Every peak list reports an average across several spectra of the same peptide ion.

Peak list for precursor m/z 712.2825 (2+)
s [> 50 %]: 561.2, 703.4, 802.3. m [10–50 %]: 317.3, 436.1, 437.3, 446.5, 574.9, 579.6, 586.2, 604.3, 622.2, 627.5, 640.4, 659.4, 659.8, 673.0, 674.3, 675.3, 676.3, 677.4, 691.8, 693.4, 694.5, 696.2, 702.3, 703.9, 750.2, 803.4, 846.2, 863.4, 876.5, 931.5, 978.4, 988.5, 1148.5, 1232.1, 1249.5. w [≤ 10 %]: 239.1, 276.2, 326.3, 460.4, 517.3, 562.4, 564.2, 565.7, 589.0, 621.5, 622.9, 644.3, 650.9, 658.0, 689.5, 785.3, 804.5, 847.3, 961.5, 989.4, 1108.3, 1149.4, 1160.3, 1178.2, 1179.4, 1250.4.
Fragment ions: precursor-H2O 2+ (703.4); y7 (802.3); y5 (561.2); y6 (674.3); y9 (988.5); y10 (1148.5); y10 2+ (574.9); b7-NH3 (846.2); b3 (436.1); b5 (622.2); y6 iso1 (675.3); b8 (978.4); y8 (931.5); b7 (863.4); y7 iso1 (803.4); b11 (1249.5); b6 (750.2); b5-H2O (604.3); y3 (317.3); b2 (276.2); y10 iso1 (1149.4); b11 iso1 (1250.4); y9 iso1 (989.4); b10-H2O (1160.3); b7-NH3 iso1 (847.3)
Peptide: C(cam)DC(cam)GEQLDEAAR
Probability correct: 99%
Mods: carbamidomethylation on C1 and carbamidomethylation on C3 | Explained intensity: 52% | Bonds covered: 9 of 11 | Source protein: Probable GTP cyclohydrolase-2 (rib1, Q9P7M9) | Protein positions: 182-193 | Taxon: Schizosaccharomyces pombe | Stretches of unproven order: C1-D2

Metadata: The biological source of the sample is Schizosaccharomyces pombe. The method of fragmentation was CID. Expect fragment mass errors of up to 0.5 m/z.